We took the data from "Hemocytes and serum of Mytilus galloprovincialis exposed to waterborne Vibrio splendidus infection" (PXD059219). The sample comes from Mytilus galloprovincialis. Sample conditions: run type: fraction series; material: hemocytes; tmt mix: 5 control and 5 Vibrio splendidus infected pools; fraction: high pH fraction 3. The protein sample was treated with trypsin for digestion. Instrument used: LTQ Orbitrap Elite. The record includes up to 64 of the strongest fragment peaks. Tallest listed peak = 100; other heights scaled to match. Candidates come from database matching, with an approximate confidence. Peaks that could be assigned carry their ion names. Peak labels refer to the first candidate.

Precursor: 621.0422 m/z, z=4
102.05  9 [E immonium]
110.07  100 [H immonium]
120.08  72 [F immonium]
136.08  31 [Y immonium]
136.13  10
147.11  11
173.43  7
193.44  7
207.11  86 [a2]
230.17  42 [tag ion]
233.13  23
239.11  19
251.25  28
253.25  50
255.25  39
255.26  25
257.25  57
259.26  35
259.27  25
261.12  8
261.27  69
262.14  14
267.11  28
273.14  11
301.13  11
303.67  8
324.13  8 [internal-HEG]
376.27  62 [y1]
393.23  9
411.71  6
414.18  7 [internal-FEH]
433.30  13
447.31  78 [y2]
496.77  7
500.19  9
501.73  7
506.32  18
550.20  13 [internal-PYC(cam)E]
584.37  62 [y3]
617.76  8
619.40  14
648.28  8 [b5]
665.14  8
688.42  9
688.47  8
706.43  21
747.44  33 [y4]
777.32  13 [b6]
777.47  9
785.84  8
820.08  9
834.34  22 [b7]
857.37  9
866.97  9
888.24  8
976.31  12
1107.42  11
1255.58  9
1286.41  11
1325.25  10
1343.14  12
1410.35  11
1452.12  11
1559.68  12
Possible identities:
1. SFFEHEGLPYC(cam)ETHYHAK(tmt) [90%]
Precursor mass error: -1.0 ppm; Share of listed intensity explained: 46%; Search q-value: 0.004; Protein match: LIM zinc-binding domain-containing protein (MGAL_10B092248A, A0A8B6FBW2); Protein positions: 476-493; Neutral mass: 2480.140 Da; Order taken from the database: S1-H5, L8-H14